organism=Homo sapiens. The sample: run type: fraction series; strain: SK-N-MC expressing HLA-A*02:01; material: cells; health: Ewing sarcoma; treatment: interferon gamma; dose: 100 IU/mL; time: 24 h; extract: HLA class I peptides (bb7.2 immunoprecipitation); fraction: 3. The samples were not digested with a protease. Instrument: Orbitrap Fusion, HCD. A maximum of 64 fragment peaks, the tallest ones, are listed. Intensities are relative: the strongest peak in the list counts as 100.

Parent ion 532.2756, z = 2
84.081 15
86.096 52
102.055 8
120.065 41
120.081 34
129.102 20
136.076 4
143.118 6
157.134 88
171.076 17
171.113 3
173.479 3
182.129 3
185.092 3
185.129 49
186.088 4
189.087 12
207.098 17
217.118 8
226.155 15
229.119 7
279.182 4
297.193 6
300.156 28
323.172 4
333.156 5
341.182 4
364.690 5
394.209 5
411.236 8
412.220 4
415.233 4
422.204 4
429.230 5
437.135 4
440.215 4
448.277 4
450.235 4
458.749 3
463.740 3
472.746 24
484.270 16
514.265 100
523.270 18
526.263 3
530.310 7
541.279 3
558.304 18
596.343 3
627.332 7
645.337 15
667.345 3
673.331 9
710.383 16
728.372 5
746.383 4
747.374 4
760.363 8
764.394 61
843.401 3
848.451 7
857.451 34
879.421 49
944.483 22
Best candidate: ALDPKANFST
Conf.: 99%
Modified residues: none; Matched intensity: 71%; Cleavages seen: 7 of 9; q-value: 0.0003; Protein: Activated CDC42 kinase 1 (TNK2, Q07912); Neutral mass: 1062.537 Da; Residues whose order the peaks leave open: A1-L2, K5-A6
Annotated peaks: 157.134 a2, 764.394 y7, 86.096 imm(L/I), 879.421 y8, 185.129 b2, 120.065 y1, 857.451 b8, 120.081 imm(F), 300.156 b3, 472.746 b9++, 944.483 b9, 523.270 parent-H2O++, 558.304 internal-PKANF, 207.098 y2, 710.383 b7, 84.081 imm(K-NH3), 226.155 internal-PK, 645.337 internal-PKANFS, 189.087 y2-H2O, 411.236 internal-PKAN, 102.055 y1-H2O, 229.119 internal-LD, 297.193 internal-PKA, 429.230 b8++, 333.156 internal-ANF, 440.215 y8++, 412.220 internal-DPKA, 746.383 y7-H2O, 341.182 internal-DPK, 747.374 y7-NH3, 186.088 internal-AN, 596.343 b6, 463.740 b9-H2O++, 667.345 y6